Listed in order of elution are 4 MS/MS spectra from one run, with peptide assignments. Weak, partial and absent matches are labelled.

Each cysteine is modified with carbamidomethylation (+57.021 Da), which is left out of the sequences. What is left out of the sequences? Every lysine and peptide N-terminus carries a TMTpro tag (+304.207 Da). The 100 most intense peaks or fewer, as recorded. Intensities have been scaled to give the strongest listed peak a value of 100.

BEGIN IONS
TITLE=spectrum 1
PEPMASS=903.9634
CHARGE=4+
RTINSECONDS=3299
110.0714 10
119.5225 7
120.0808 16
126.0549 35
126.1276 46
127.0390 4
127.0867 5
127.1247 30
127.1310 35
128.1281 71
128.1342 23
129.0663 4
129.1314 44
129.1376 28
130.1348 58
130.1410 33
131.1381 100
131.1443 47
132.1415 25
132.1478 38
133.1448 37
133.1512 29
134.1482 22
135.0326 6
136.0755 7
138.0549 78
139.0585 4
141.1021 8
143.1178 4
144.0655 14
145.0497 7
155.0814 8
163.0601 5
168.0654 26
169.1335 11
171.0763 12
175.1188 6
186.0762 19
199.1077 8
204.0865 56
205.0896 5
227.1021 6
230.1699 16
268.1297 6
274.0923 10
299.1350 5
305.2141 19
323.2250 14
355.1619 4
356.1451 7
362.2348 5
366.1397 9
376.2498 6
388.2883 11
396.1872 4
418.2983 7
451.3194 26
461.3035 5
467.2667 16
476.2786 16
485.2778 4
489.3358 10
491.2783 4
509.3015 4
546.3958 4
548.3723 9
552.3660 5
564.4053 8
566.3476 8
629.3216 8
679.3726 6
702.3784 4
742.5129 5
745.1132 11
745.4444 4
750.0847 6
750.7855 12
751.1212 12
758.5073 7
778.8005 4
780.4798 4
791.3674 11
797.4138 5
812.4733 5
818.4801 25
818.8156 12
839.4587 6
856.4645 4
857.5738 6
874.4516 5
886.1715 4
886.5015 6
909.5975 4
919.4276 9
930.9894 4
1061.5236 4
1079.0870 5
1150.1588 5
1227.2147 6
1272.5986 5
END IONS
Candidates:
#1 LLQVVYLHSNNITK, glycosylated (about 1362 Da of glycan, composition uncertain) - very likely, 90%
What each peak is: 110.0714 is Imm-H, 126.1276 is tag reporter, 127.1247 is tag reporter, 127.1310 is tag reporter, 128.1281 is tag reporter, 128.1342 is tag reporter, 129.1314 is tag reporter, 129.1376 is tag reporter, 130.1348 is tag reporter, 130.1410 is tag reporter, 131.1381 is tag reporter, 131.1443 is tag reporter, 132.1415 is tag reporter, 132.1478 is tag reporter, 133.1448 is tag reporter, 133.1512 is tag reporter, 134.1482 is tag reporter, 136.0755 is Imm-Y, 138.0549 is ox HexNAc fragment, 139.0585 is ox HexNAc fragment M+1, 144.0655 is ox HexNAc fragment, 168.0654 is ox HexNAc-2H2O, 186.0762 is ox HexNAc-H2O, 204.0865 is ox HexNAc, 205.0896 is ox HexNAc M+1, 305.2141 is intact tag, 366.1397 is ox HexHexNAc, 418.2983 is b1, 451.3194 is y1, 552.3660 is y2, 750.7855 is Y0^3, 751.1212 is Y0^3 M+1, 758.5073 is b4, 818.4801 is Y1^3, 818.8156 is Y1^3 M+1, 857.5738 is b5, 886.1715 is Y2^3, 886.5015 is Y2^3 M+1, 1227.2147 is Y1^2

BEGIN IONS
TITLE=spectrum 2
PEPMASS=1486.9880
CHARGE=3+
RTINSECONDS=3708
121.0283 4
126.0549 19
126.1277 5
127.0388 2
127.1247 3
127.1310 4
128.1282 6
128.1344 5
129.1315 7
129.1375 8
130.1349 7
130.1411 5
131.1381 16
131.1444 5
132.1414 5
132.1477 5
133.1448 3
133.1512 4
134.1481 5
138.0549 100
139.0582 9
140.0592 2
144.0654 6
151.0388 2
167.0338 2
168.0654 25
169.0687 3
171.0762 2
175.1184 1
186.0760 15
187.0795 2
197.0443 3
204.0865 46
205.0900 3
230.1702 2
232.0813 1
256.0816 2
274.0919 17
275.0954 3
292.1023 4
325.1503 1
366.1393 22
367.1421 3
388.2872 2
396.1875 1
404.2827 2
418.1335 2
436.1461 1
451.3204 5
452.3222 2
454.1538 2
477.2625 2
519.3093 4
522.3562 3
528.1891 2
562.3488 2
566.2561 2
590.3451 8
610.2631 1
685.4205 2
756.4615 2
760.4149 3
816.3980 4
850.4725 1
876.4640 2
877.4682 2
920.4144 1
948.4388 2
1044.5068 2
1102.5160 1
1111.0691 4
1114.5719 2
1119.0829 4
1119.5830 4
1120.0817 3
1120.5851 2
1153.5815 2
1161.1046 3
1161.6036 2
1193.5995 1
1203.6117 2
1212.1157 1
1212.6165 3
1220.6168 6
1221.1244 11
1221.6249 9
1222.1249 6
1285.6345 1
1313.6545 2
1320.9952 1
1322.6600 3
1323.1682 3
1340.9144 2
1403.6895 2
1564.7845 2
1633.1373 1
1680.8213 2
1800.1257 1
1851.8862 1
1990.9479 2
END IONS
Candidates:
#1 VDLEDFENNTAYAK with an N-glycan of about 2222 Da, composition not settled - very likely, 90%
What each peak is: 126.1277 is tag reporter, 127.1247 is tag reporter, 127.1310 is tag reporter, 128.1282 is tag reporter, 128.1344 is tag reporter, 129.1315 is tag reporter, 129.1375 is tag reporter, 130.1349 is tag reporter, 130.1411 is tag reporter, 131.1381 is tag reporter, 131.1444 is tag reporter, 132.1414 is tag reporter, 132.1477 is tag reporter, 133.1448 is tag reporter, 133.1512 is tag reporter, 134.1481 is tag reporter, 138.0549 is ox HexNAc fragment, 139.0582 is ox HexNAc fragment M+1, 144.0654 is ox HexNAc fragment, 168.0654 is ox HexNAc-2H2O, 169.0687 is ox HexNAc-2H2O M+1, 186.0760 is ox HexNAc-H2O, 187.0795 is ox HexNAc-H2O M+1, 204.0865 is ox HexNAc, 205.0900 is ox HexNAc M+1, 274.0919 is ox NeuAc-H2O, 275.0954 is ox NeuAc-H2O M+1, 292.1023 is ox NeuAc, 366.1393 is ox HexHexNAc, 367.1421 is ox HexHexNAc M+1, 404.2827 is b1, 451.3204 is y1, 452.3222 is y1 M+1, 519.3093 is b2, 522.3562 is y2, 528.1891 is ox Hex2HexNAc, 685.4205 is y3, 756.4615 is y4, 876.4640 is b5, 877.4682 is b5 M+1, 1119.0829 is Y0^2, 1119.5830 is Y0^2 M+1, 1120.0817 is Y0^2 M+2, 1120.5851 is Y0^2 M+3, 1220.6168 is Y1^2, 1221.1244 is Y1^2 M+1, 1221.6249 is Y1^2 M+2, 1222.1249 is Y1^2 M+3

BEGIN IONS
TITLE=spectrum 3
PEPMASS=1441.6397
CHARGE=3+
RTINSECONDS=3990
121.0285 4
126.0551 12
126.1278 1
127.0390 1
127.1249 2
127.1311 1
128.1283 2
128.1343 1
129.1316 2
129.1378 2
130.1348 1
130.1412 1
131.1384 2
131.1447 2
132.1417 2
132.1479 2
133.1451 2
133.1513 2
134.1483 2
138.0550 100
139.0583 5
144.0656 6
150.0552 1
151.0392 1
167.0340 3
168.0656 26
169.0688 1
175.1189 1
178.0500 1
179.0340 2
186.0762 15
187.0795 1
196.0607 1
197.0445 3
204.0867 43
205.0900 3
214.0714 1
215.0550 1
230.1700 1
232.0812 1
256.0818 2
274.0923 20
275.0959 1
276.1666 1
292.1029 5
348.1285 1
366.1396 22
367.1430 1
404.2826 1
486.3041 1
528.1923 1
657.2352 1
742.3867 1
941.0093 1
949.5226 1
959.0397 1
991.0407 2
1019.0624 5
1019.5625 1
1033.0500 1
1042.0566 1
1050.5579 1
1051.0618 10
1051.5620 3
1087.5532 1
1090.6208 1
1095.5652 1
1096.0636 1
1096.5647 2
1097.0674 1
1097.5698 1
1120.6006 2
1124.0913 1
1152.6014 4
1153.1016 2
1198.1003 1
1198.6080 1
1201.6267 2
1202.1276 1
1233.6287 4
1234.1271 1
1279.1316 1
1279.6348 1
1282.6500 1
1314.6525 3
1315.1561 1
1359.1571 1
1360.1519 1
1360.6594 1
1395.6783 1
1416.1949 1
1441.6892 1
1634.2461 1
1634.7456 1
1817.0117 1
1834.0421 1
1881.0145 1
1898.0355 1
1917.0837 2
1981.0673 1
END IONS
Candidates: unidentified

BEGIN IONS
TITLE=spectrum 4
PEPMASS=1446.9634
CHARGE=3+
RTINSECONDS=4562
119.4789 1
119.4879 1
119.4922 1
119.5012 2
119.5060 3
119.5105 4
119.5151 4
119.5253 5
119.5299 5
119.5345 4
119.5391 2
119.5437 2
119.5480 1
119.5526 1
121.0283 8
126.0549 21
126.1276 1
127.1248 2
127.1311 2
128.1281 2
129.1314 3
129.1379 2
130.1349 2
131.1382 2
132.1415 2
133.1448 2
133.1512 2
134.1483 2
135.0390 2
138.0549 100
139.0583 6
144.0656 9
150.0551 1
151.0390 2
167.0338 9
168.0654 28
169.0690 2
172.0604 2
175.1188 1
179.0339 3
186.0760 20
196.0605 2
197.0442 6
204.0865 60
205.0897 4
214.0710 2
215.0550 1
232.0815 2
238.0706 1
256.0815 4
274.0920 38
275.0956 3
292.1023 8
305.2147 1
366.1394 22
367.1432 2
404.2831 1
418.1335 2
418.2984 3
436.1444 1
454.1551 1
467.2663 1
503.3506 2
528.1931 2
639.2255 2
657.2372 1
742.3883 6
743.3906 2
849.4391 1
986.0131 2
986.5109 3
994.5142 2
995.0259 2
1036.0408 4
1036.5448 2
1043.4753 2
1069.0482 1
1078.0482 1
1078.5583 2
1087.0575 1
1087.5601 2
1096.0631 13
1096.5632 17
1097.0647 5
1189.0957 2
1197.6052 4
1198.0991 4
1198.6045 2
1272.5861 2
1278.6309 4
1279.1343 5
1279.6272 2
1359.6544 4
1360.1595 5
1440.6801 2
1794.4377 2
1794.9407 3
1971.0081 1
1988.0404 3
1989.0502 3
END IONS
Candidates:
#1 LANLTQGEDQYYLR carrying about 2351 Da of N-glycan of unsettled composition - very likely, 90%
What each peak is: 126.1276 is tag reporter, 127.1248 is tag reporter, 127.1311 is tag reporter, 128.1281 is tag reporter, 129.1314 is tag reporter, 129.1379 is tag reporter, 130.1349 is tag reporter, 131.1382 is tag reporter, 132.1415 is tag reporter, 133.1448 is tag reporter, 133.1512 is tag reporter, 134.1483 is tag reporter, 138.0549 is ox HexNAc fragment, 139.0583 is ox HexNAc fragment M+1, 144.0656 is ox HexNAc fragment, 168.0654 is ox HexNAc-2H2O, 169.0690 is ox HexNAc-2H2O M+1, 175.1188 is y1, 186.0760 is ox HexNAc-H2O, 204.0865 is ox HexNAc, 205.0897 is ox HexNAc M+1, 305.2147 is intact tag, 366.1394 is ox HexHexNAc, 367.1432 is ox HexHexNAc M+1, 418.2984 is b1, 528.1931 is ox Hex2HexNAc, 742.3883 is y5, 743.3906 is y5 M+1, 1043.4753 is y8, 1096.0631 is Y1^2, 1096.5632 is Y1^2 M+1, 1097.0647 is Y1^2 M+2, 1197.6052 is Y2^2, 1198.0991 is Y2^2 M+1, 1198.6045 is Y2^2 M+2, 1272.5861 is y10, 1278.6309 is Y3^2, 1279.1343 is Y3^2 M+1, 1279.6272 is Y3^2 M+2, 1359.6544 is Y4^2, 1360.1595 is Y4^2 M+1, 1440.6801 is Y5^2, 1988.0404 is Y0, 1989.0502 is Y0 M+1

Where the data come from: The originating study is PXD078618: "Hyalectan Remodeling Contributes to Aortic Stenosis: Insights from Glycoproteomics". The biological source of the sample is Homo sapiens. Glycoproteomic profiling of human aortic valve leaflets to study extracellular matrix and proteoglycan (hyalectan) remodeling in calcific aortic valve disease. Control valves from transplant donors were compared with noncalcified and calcified regions of diseased valves, multiplexed by TMTpro labelling with a pooled reference channel. Sample details: material: aortic valve leaflet; extract: guanidine HCl extract, glycopeptide enriched (HILIC-Z); multiplexed groups: control valve, noncalcified and calcified regions of diseased valve, pooled reference. Cleavage enzyme: trypsin. Data were collected with HCD fragmentation on Orbitrap Ascend.